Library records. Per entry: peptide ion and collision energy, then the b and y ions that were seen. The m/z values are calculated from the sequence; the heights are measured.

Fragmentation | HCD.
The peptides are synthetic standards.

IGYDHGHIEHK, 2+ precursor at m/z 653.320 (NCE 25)
147.113 27 y1
284.172 81 y2
413.214 15 y3
429.222 26 y7^2+
449.203 70 b4
486.736 19 y8^2+
526.298 23 y4
568.268 36 y9^2+
580.268 71 b10^2+
586.262 28 b5
596.778 73 y10^2+
663.357 17 y5
720.379 65 y6
780.342 22 b7
857.438 71 y7
893.426 33 b8
1022.469 100 b9
1159.528 30 b10

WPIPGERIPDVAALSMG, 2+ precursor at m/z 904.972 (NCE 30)
207.080 20 y2
284.139 44 b2
294.112 16 y3
397.223 100 b3
407.196 8 y4
581.306 8 b10^2+
630.840 9 b11^2+
666.359 26 b12^2+
701.878 45 b13^2+
758.420 22 b14^2+
801.936 16 b15^2+
949.525 9 b8
1161.605 7 b10
1260.674 5 b11
1315.667 6 y13
1331.711 8 b12
1402.748 15 b13
1412.720 67 y14
1515.832 7 b14
1525.804 8 y15

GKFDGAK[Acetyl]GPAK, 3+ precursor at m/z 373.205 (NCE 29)
147.113 34 y1
158.105 8 y3^2+
186.124 16 b2
186.616 5 y4^2+
218.150 16 y2
253.124 1 b5^2+
271.668 11 y5^2+
315.203 31 y3
333.192 7 b3
372.224 100 y4
373.695 1 b7^2+
402.206 3 b8^2+
448.219 16 b4
505.241 14 b5
542.330 44 y5
576.278 15 b6
613.367 7 y6
670.388 3 y7
785.415 4 y8
803.405 1 b8

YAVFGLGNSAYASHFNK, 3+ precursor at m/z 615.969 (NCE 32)
147.113 18 y1
235.108 100 b2
261.156 13 y2
334.176 22 b3
408.224 16 y3
469.230 2 y8^2+
481.245 2 b4
512.746 2 y9^2+
545.283 12 y4
569.767 5 y10^2+
598.278 21 y11^2+
632.315 22 y5
654.820 10 y12^2+
683.331 28 y13^2+
703.352 31 y6
756.865 27 y14^2+
806.399 10 y15^2+
866.416 40 y7
937.453 25 y8
1024.485 17 y9
1138.528 8 y10
1195.549 25 y11
1365.655 3 y13

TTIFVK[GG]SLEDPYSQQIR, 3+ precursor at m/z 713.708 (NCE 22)
175.119 5 y1
203.103 40 b2
288.203 7 y2
316.187 13 b3
416.262 8 y3
446.238 67 y7^2+
463.255 14 b4
503.751 45 y8^2+
544.320 16 y4
562.324 11 b5
568.273 11 y9^2+
624.815 15 y10^2+
631.352 40 y5
668.331 9 y11^2+
754.885 5 b12^2+
789.400 50 y12^2+
794.416 17 y6
804.461 12 b6
838.934 43 y13^2+
891.468 67 y7
912.468 100 y14^2+
969.010 89 y15^2+
1006.495 56 y8
1133.620 7 b9
1135.538 15 y9
1248.622 17 y10
1335.654 6 y11

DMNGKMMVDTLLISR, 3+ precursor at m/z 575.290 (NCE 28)
175.119 8 y1
244.663 4 y4^2+
247.075 11 b2
262.151 18 y2
301.205 3 y5^2+
361.118 3 b3
375.235 53 y3
454.195 2 b8^2+
488.319 100 y4
511.709 2 b9^2+
546.234 3 b5
562.233 16 b10^2+
601.403 26 y5
618.775 2 b11^2+
653.865 3 y11^2+
677.275 10 b6
682.375 6 y12^2+
702.451 19 y6
739.397 26 y13^2+
808.315 17 b7
817.478 35 y7
907.383 9 b8
916.546 7 y8
1022.410 7 b9
1047.587 5 y9
1123.458 13 b10
1178.627 7 y10
1236.542 6 b11

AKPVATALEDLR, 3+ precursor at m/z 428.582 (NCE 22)
175.119 6 y1
200.139 8 b2
266.640 3 y4^2+
284.676 4 b6^2+
288.203 38 y2
297.192 10 b3
320.195 7 b7^2+
323.182 29 y5^2+
358.701 5 y6^2+
376.737 3 b8^2+
396.261 3 b4
403.230 33 y3
409.224 4 y7^2+
441.258 2 b9^2+
467.298 11 b5
532.273 100 y4
542.803 12 y10^2+
568.345 14 b6
639.382 50 b7
645.357 52 y5
716.394 17 y6
752.466 6 b8
817.441 3 y7
888.479 3 y8